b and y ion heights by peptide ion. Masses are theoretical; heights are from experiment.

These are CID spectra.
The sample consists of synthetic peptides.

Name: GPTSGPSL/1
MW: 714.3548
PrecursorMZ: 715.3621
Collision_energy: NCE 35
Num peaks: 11
219.134 4 y2
256.129 4 b3
316.187 100 y3
343.161 6 b4
373.208 50 y4
400.183 28 b5
460.240 88 y5
497.235 6 b6
561.288 22 y6
584.267 39 b7
658.341 6 y7

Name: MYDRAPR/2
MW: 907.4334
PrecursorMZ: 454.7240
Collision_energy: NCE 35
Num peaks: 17
175.119 10 y1
250.159 100 y4^2
272.172 12 y2
283.623 1 b4^2
295.111 3 b2
307.672 9 y5^2
319.142 1 b5^2
343.209 17 y3
367.668 1 b6^2
389.204 10 y6^2
410.138 3 b3
499.310 2 y4
566.239 10 b4
614.337 2 y5
637.276 9 b5
734.329 7 b6
777.400 1 y6

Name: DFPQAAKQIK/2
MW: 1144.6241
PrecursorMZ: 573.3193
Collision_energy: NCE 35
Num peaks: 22
260.197 2 y2
263.103 2 b2
294.197 1 y5^2
360.155 1 b3
379.695 1 b7^2
388.255 3 y3
393.745 3 y7^2
442.272 100 y8^2
488.214 5 b4
500.267 2 b9^2
515.806 93 y9^2
516.350 93 y4
559.251 7 b5
587.388 6 y5
630.288 3 b6
658.425 15 y6
758.383 7 b7
786.483 6 y7
883.536 15 y8
886.442 4 b8
999.526 6 b9
1030.604 1 y9

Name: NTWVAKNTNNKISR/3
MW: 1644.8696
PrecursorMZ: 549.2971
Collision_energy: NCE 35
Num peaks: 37
175.119 3 y1
188.121 5 y3^2
216.098 9 b2
252.169 2 y4^2
262.151 4 y2
309.190 2 y5^2
366.212 2 y6^2
375.235 16 y3
402.177 13 b3
407.714 1 b7^2
416.735 4 y7^2
458.238 1 b8^2
473.757 11 y8^2
501.246 7 b4
503.330 11 y4
515.259 8 b9^2
537.804 56 y9^2
572.281 5 b10^2
572.283 5 b5
573.323 62 y10^2
617.373 6 y5
622.857 83 y11^2
636.328 2 b11^2
692.870 1 b12^2
715.897 100 y12^2
731.416 4 y6
736.386 3 b13^2
766.421 7 y13^2
814.421 2 b7
832.464 3 y7
915.468 1 b8
946.506 6 y8
1029.511 1 b9
1074.601 1 y9
1143.554 1 b10
1145.639 1 y10
1244.707 1 y11

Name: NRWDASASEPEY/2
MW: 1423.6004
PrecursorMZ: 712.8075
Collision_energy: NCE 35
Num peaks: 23
271.151 2 b2
311.124 3 y2
401.186 6 b7^2
408.177 84 y3
444.702 1 b8^2
457.231 1 b3
509.223 1 b9^2
537.219 5 y4
572.258 5 b4
622.271 13 b11^2
624.251 8 y5
643.295 7 b5
695.288 36 y6
730.327 6 b6
782.320 6 y7
801.364 13 b7
853.357 2 y8
888.396 10 b8
968.384 1 y9
1017.438 100 b9
1114.491 1 b10
1154.464 2 y10
1243.534 2 b11

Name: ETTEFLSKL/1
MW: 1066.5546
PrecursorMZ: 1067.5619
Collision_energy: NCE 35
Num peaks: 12
332.145 4 b3
347.229 23 y3
460.313 53 y4
461.188 27 b4
607.381 100 y5
608.256 57 b5
721.340 86 b6
736.424 29 y6
808.372 74 b7
837.472 34 y7
936.467 72 b8
938.519 40 y8

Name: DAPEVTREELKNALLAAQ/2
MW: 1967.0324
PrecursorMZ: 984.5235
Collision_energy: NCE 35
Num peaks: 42
284.124 1 b3
289.151 1 y3
402.235 1 y4
413.167 4 b4
471.293 1 y9^2
512.235 5 b5
514.238 1 b9^2
515.319 1 y5
586.356 1 y6
600.335 1 y11^2
613.283 4 b6
634.828 6 b11^2
678.386 1 y12^2
691.849 5 b12^2
700.399 2 y7
727.368 13 b13^2
769.384 21 b7
778.444 4 y14^2
783.910 16 b14^2
828.494 9 y8
840.452 22 b15^2
875.970 16 b16^2
891.491 16 y16^2
898.427 16 b8
911.489 44 b17^2
927.010 92 y17^2
941.578 11 y9
1027.469 52 b9
1070.620 2 y10
1140.553 100 b10
1199.663 2 y11
1268.648 30 b11
1355.764 3 y12
1382.691 9 b12
1453.728 10 b13
1456.812 3 y13
1555.880 1 y14
1566.812 7 b14
1679.896 1 b15
1684.923 1 y15
1750.933 1 b16
1821.970 1 b17

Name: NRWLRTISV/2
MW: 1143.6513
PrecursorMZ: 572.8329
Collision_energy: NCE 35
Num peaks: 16
205.118 27 y2
271.151 32 b2
288.179 1 y5^2
318.202 1 y3
363.712 57 b5^2
414.235 32 b6^2
419.250 4 y4
457.231 25 b3
470.777 39 b7^2
575.351 1 y5
688.435 34 y6
726.416 7 b5
827.464 1 b6
874.515 100 y7
940.548 1 b7
1027.580 1 b8

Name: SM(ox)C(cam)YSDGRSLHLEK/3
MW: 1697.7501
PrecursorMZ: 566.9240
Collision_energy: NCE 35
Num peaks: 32
195.123 1 y3^2
235.075 5 b2
263.653 1 y4^2
276.155 1 y2
320.195 1 y5^2
389.239 1 y3
395.105 3 b3
470.272 28 y8^2
487.179 2 b8^2
526.298 5 y4
527.786 6 y9^2
530.695 3 b9^2
558.169 22 b4
571.302 1 y10^2
587.237 1 b10^2
639.382 1 y5
645.201 1 b5
652.833 17 y11^2
655.766 2 b11^2
712.308 2 b12^2
726.414 2 y6
732.849 100 y12^2
760.228 7 b6
776.830 4 b13^2
817.249 1 b7
882.516 1 y7
939.537 1 y8
973.350 1 b8
1060.382 1 b9
1141.596 1 y10
1173.466 1 b10
1310.525 1 b11

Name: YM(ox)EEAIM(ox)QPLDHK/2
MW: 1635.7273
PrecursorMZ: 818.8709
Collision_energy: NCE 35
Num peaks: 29
284.172 22 y2
311.106 15 b2
369.201 1 y6^2
399.199 12 y3
440.149 15 b3
499.260 1 y8^2
512.283 3 y4
534.779 2 y9^2
569.191 18 b4
599.300 6 y10^2
609.336 100 y5
640.228 16 b5
663.822 24 y11^2
737.339 31 y12^2
737.394 31 y6
745.818 8 b12^2
753.312 25 b6
884.429 82 y7
900.348 16 b7
997.514 49 y8
1028.406 35 b8
1068.551 52 y9
1125.459 2 b9
1197.593 23 y10
1238.543 8 b10
1326.636 39 y11
1353.570 27 b11
1473.671 1 y12
1490.629 6 b12

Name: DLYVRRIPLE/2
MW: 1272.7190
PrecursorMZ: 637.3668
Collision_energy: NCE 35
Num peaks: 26
229.118 1 b2
261.145 2 y2
314.195 1 y5^2
324.179 1 b5^2
358.197 5 y3
392.182 2 b3
392.245 2 y6^2
402.230 6 b6^2
441.780 2 y7^2
458.772 3 b7^2
471.281 3 y4
491.250 1 b4
507.298 2 b8^2
523.311 3 y8^2
563.840 9 b9^2
579.853 100 y9^2
627.382 8 y5
647.351 1 b5
783.484 1 y6
803.452 2 b6
882.552 2 y7
916.536 1 b7
1013.589 1 b8
1045.615 1 y8
1126.673 1 b9
1158.699 1 y9

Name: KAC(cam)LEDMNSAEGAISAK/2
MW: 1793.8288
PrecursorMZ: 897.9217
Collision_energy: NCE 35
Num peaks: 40
305.182 36 y3
360.170 7 b3
373.706 1 y8^2
418.266 21 y4
473.254 12 b4
474.243 6 y10^2
489.303 8 y5
525.223 2 b9^2
546.325 55 y6
560.742 1 b10^2
597.277 2 y12^2
602.297 22 b5
653.774 12 b12^2
675.367 32 y7
689.292 14 b13^2
717.324 78 b6
718.340 22 y14^2
745.834 8 b14^2
746.404 34 y8
789.350 15 b15^2
798.356 12 y15^2
824.869 9 b16^2
833.436 58 y9
848.364 28 b7
947.479 57 y10
962.407 17 b8
1049.439 15 b9
1078.520 100 y11
1120.476 25 b10
1193.547 91 y12
1249.519 51 b11
1306.540 7 b12
1322.589 59 y13
1377.577 46 b13
1435.673 28 y14
1490.661 40 b14
1577.693 9 b15
1595.704 16 y15
1648.731 13 b16
1666.741 21 y16